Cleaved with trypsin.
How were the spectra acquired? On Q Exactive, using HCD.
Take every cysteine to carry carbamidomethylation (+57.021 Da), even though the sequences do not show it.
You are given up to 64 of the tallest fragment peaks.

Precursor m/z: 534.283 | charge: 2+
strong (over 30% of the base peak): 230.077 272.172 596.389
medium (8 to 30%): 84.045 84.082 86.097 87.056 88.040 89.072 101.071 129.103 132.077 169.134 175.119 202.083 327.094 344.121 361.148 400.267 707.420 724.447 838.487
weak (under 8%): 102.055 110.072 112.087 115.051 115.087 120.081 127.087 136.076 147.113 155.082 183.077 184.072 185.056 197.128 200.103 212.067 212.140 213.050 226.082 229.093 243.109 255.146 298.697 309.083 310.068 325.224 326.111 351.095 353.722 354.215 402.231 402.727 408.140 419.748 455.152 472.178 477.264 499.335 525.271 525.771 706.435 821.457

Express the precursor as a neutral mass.
That works out to 1066.551 Da: (m/z − 1.00728) × 2.

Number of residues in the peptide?
A total of 9 residues.

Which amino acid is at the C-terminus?
R (arginine).

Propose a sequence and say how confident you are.
NDNQPVKPR (99%)

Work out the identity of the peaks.
84.045: immonium Q-NH3 | 84.082: immonium K-NH3 | 87.056: a1 | 88.040: immonium D | 101.071: immonium Q | 112.087: immonium R-NH3 | 169.134: int. PV-CO | 175.119: y1 | 197.128: int. PV | 202.083: a2 | 212.067: b2-H2O | 213.050: b2-NH3 | 230.077: b2 | 243.109: int. NQ | 255.146: y2-NH3 | 272.172: y2 | 298.697: y5++ | 325.224: int. PVK | 326.111: b3-H2O | 327.094: b3-NH3 | 344.121: b3 | 354.215: y6-NH3++ | 400.267: y3 | 419.748: y7++ | 455.152: b4-NH3 | 472.178: b4 | 477.264: y8++ | 499.335: y4 | 525.771: parent-NH3++ | 596.389: y5 | 707.420: y6-NH3 | 724.447: y6 | 821.457: y7-NH3 | 838.487: y7